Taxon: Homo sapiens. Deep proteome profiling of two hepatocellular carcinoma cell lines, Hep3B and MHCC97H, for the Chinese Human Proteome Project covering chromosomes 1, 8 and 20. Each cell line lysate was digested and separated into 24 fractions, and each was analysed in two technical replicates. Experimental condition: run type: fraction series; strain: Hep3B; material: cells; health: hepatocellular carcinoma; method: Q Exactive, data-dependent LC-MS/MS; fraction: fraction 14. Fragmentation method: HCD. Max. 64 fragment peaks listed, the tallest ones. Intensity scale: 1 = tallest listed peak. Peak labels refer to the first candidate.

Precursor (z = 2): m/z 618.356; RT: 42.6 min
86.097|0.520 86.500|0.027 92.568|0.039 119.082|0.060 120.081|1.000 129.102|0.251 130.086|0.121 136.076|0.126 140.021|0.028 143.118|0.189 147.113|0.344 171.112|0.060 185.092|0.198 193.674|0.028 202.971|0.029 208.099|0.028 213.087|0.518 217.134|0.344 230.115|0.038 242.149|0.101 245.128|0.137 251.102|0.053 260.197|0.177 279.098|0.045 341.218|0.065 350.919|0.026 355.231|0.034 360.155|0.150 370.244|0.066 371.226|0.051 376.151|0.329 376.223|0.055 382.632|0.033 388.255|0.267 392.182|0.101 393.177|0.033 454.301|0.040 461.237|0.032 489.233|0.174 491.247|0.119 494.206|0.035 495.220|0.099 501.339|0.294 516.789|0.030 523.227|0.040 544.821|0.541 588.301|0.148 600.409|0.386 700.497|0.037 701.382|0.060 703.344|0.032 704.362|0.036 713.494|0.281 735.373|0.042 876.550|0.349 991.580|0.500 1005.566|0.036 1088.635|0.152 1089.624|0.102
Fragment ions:
  147.113 y1
  260.197 y2
  388.255 y3
  501.339 y4
  600.409 y5
  713.494 y6
  876.550 y7
  991.580 y8
  1088.635 y9
  544.821 y9++
  245.128 b2
  360.155 b3
  735.373 b6
  129.102 y1-H2O
  130.086 y1-NH3
  370.244 y3-H2O
  371.226 y3-NH3
  217.134 a2
  185.092 internal PD-CO
  213.087 internal PD
  242.149 internal IQ
  251.102 internal DY-CO
  279.098 internal DY
  341.218 internal VIQ
  355.231 internal IQI
  376.151 internal PDY
  376.223 internal YLV
  392.182 internal DYL
  454.301 internal LVIQ
  489.233 internal PDYL
  491.247 internal DYLV
  588.301 internal PDYLV
  701.382 internal PDYLVI
  86.097 immonium L/I
  120.081 immonium F
  136.076 immonium Y
First choice: FPDYLVIQIK
How sure: very strong
Modifications: none
Calculated mass: 1234.6962 Da
Species: Homo sapiens
Order not fixed by the main ion series: none